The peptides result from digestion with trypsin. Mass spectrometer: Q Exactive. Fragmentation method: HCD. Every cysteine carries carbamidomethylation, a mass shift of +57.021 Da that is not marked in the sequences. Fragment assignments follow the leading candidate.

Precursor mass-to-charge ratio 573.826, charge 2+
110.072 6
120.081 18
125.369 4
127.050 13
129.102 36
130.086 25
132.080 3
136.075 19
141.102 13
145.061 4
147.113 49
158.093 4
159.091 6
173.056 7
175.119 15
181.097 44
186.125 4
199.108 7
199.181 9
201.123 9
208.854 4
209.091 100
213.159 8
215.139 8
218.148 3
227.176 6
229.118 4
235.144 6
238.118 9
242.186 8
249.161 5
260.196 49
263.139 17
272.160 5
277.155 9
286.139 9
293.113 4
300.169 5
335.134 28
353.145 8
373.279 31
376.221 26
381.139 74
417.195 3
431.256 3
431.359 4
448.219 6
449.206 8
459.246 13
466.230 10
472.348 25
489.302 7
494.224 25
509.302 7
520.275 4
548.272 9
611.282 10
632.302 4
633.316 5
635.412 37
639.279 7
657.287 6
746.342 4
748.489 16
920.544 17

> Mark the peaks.
y1 +K (147.11); y2 +L (260.20); y3 +I (373.28); y4 +V (472.35); y5 +Y (635.41); y6 +L (748.49); y8 +GD (920.54); y9 2+ +P (509.30); y1-H2O (129.10); y1-NH3 (130.09); y2-H2O (242.19); b2-H2O (209.09); b4-H2O (381.14); b5-H2O (494.22); b6-H2O (657.29); a2 (199.11); int GD-CO (145.06); int GD (173.06); int IL-CO (199.18); int DL-CO (201.12); int VI (213.16); int IL (227.18); int DL (229.12); int YV-CO (235.14); int LY-CO (249.16); int YV (263.14); int LY (277.16); int GDL (286.14); int LYV (376.22); int GDLY (449.21); int LYVI (489.30); imm Y (136.08)

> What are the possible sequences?
EPGDLYVILK
Match probability: 0.99

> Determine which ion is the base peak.
m/z 209.091 is identified as b2-H2O, representing the first 2 residues (EP), charge 1+ after loss of water.

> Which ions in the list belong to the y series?
y1, y2, y3, y4, y5, y6, y8 and y9.